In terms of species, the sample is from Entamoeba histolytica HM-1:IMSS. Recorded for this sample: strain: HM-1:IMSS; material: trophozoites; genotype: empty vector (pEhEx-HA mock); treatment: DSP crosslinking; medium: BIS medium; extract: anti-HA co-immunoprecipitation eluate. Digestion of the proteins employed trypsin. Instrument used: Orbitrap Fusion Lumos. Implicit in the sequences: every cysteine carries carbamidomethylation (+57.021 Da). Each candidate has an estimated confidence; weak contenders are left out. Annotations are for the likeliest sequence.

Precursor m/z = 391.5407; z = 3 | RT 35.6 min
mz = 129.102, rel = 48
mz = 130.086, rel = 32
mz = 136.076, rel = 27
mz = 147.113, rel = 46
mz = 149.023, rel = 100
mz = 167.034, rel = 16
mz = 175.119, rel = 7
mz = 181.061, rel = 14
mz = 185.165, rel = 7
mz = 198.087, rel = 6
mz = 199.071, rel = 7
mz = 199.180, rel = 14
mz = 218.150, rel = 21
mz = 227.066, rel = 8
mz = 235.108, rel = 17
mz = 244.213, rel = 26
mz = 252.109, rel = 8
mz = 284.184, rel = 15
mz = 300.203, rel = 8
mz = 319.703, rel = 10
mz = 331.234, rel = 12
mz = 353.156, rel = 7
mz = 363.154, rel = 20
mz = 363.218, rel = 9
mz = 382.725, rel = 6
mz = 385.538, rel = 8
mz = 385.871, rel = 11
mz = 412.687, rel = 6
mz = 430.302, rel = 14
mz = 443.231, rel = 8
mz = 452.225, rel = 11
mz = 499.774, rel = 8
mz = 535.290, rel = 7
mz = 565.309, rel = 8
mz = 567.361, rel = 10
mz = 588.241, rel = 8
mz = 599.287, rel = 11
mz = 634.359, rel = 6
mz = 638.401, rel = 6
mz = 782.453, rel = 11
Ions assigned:
- 147.113: y1 +K
- 218.150: y2 +A
- 331.234: y3 +I
- 430.302: y4 +V
- 567.361: y5 +H
- 284.184: y5(2+)
- 638.401: y6 +A
- 319.703: y6(2+)
- 363.218: y7(2+) +S
- 782.453: y8 +G
- 129.102: y1-H2O
- 130.086: y1-NH3
- 382.725: y8-H2O(2+)
- 227.066: b2-NH3
- 588.241: b6-H2O
- 363.154: b7-H2O(2+)
- 412.687: b8-H2O(2+)
- 385.538: p-H2O(3+)
- 353.156: internal GSAH
- 385.871: p-H2O(3+) iso1
Proposed peptides:
* QDFGSAHVIAK | 0.99
Modifications: none
Formula: C52H81N15O16
Error: +1.4 ppm
Matched intensity: 49%
Backbone bonds with an ion: 8 of 10
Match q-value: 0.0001
Precursor neutral mass: 1171.600 Da